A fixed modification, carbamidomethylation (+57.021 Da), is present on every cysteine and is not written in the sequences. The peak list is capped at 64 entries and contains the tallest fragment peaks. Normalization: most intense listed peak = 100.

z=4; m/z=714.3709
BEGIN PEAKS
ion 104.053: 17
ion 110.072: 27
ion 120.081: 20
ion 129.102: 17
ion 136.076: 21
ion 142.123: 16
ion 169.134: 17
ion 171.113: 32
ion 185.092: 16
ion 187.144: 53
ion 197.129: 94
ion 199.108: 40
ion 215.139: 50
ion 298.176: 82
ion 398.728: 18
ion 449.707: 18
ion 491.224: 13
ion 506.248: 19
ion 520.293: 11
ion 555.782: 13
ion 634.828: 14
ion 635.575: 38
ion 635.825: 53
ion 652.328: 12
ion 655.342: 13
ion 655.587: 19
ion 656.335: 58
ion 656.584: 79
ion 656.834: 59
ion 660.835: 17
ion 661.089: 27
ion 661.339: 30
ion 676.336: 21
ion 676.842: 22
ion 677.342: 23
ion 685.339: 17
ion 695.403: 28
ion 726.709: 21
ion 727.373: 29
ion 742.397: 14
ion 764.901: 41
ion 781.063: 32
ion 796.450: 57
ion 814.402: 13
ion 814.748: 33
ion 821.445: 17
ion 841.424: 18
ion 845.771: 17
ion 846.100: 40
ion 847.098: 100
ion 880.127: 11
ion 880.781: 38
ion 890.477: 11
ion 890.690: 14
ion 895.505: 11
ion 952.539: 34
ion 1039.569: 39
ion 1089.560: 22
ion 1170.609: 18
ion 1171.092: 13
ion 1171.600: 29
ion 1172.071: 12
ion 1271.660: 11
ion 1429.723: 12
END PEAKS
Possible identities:
1) LTTPTYGDLNHLVSLTM(ox)SGITTSLRF, 90%
Mods: oxidation on M17; Chemical formula: C126H204N32O41S; Explained intensity: 50%; Observed mass: 2853.454 Da
Marked peaks: {"104.05": "imm(M)", "110.07": "imm(H)", "120.08": "imm(F)", "136.08": "imm(Y)", "187.14": "a2", "197.13": "b2-H2O", "215.14": "b2", "298.18": "b3-H2O", "555.78": "y10-H2O++", "635.58": "y23++++", "635.83": "y23++++ M+1", "660.84": "y24++++", "661.09": "y24++++ M+1", "661.34": "y24++++ M+2", "677.34": "b6", "726.71": "y20+++", "764.90": "y14++", "781.06": "y21+++", "814.75": "y22+++", "821.45": "y15++", "847.10": "y23+++", "880.78": "y24+++", "1089.56": "y20++", "1171.09": "y21++", "1171.60": "y21++ M+1", "1429.72": "y13"}

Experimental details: The sample was prepared from Homo sapiens. Conditions of this sample: strain: Jurkat; extract: K-GG peptide immunoprecipitation; method: SILAC triple labelling (light/medium/heavy), basic reversed-phase fractionation; fraction: basic reversed-phase fraction 4. Tandem mass spectra were obtained by HCD.